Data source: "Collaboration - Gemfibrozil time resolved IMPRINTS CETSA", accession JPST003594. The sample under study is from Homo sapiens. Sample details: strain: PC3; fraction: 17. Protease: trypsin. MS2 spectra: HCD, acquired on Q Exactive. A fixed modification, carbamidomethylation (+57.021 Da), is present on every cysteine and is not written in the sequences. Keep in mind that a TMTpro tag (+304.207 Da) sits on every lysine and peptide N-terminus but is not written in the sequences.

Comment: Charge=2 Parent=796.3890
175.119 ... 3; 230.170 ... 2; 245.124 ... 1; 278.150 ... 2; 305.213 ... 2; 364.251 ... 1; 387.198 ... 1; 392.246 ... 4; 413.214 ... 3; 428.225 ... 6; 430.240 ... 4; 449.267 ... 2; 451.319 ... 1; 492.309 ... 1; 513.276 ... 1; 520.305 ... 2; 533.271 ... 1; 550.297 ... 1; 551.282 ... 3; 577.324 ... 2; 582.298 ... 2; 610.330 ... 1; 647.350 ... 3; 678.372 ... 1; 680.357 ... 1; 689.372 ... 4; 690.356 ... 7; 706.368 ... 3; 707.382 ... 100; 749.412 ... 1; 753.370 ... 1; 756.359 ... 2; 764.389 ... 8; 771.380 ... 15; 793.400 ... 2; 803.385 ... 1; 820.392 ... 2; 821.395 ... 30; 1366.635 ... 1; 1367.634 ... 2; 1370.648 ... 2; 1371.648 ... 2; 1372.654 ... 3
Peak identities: y1 175.12 | y4 430.24 | y7 771.38 | b1 392.25 | b2 449.27 | b3 520.31 | b4 577.32 | b5 706.37 | b6 821.40 | y2-NH3 245.12 | y4-NH3 413.21 | y5-CH4SO 513.28 | y6-CH4SO 610.33 | y7-CH4SO 707.38 | y7-H2O 753.37 | b6-H2O 803.39 | a1 364.25 | a3 492.31 | a5 678.37 | a6 793.40 | precursor-CH4SO++ 764.39 | whole tag 305.21
Proposed sequence: SGAGEDPPM(+15.99)PASR (confidence 0.99)
Intensity explained: 79%; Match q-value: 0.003; Protein: Transforming acidic coiled-coil-containing protein 3 (TACC3, Q9Y6A5); Protein positions: 388-400; Organism: Homo sapiens; Measured neutral mass: 1590.763 Da; Order not shown by the fragments: P7-M9, P10-S12